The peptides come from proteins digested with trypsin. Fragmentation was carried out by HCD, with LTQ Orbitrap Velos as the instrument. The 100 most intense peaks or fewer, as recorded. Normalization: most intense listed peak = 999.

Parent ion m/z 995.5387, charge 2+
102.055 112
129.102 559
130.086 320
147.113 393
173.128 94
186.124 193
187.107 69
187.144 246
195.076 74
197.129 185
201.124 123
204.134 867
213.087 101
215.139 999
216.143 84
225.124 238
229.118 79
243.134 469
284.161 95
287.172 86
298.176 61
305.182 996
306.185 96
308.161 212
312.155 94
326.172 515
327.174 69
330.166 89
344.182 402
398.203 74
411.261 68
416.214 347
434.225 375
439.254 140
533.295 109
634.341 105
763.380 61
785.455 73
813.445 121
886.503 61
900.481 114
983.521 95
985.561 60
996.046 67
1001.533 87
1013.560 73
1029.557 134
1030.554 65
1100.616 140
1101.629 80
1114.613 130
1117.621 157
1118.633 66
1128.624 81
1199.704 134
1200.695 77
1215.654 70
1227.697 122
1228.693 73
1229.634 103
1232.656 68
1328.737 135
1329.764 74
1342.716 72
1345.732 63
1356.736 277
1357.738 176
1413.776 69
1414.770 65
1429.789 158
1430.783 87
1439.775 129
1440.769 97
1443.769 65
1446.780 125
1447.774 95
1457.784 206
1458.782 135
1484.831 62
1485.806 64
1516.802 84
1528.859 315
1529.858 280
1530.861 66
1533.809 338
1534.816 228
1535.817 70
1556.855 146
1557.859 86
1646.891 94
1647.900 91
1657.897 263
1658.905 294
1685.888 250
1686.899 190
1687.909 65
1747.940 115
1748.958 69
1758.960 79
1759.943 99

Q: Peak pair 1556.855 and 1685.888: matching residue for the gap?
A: With a residue mass of 129.043, glutamate (E) matches the gap of 129.033.

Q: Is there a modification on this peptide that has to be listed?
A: Negative.

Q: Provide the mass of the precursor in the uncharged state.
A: 1989.063 Da, where the mass equals 2 times (m/z − 1.00728).

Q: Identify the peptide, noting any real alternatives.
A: ELTLSTIDRVVETVETGK (0.99)

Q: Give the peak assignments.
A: 102.055 a(1), 129.102 y(1)-H2O, 130.086 y(1)-NH3, 147.113 y(1), 173.128 internal-LS-CO, 186.124 y(2)-H2O, 187.107 y(2)-NH3, 201.124 internal-LS, 204.134 y(2), 215.139 a(2), 216.143 a(2) isotope, 225.124 b(2)-H2O, 229.118 internal-ID, 243.134 b(2), 287.172 y(3)-H2O, 305.182 y(3), 306.185 y(3) isotope, 312.155 internal-TID-H2O, 326.172 b(3)-H2O, 327.174 b(3)-H2O isotope, 330.166 internal-TID, 344.182 b(3), 416.214 y(4)-H2O, 434.225 y(4), 439.254 b(4)-H2O, 533.295 y(5), 634.341 y(6), 763.380 y(7), 1029.557 b(9), 1030.554 b(9) isotope, 1117.621 y(10), 1118.633 y(10) isotope, 1128.624 b(10), 1199.704 a(11), 1227.697 b(11), 1228.693 b(11) isotope, 1232.656 y(11), 1328.737 a(12), 1345.732 y(12), 1356.736 b(12), 1357.738 b(12) isotope, 1429.789 a(13), 1430.783 a(13) isotope, 1439.775 b(13)-H2O, 1440.769 b(13)-H2O isotope, 1446.780 y(13), 1447.774 y(13) isotope, 1457.784 b(13), 1458.782 b(13) isotope, 1528.859 a(14), 1529.858 a(14) isotope, 1530.861 a(14) 2nd isotope, 1533.809 y(14), 1534.816 y(14) isotope, 1535.817 y(14) 2nd isotope, 1556.855 b(14), 1557.859 b(14) isotope, 1646.891 y(15), 1647.900 y(15) isotope, 1657.897 a(15), 1658.905 a(15) isotope, 1685.888 b(15), 1686.899 b(15) isotope, 1687.909 b(15) 2nd isotope, 1747.940 y(16)

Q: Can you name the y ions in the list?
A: y1, y2, y3, y4, y5, y6, y7, y10, y11, y12, y13, y14, y15 and y16.

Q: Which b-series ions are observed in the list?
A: b2, b3, b9, b10, b11, b12, b13, b14 and b15.

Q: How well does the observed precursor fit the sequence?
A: The m/z calculates to 995.5388, so the error is -0.1 ppm.

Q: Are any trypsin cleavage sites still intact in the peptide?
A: Missed after R9; count 1.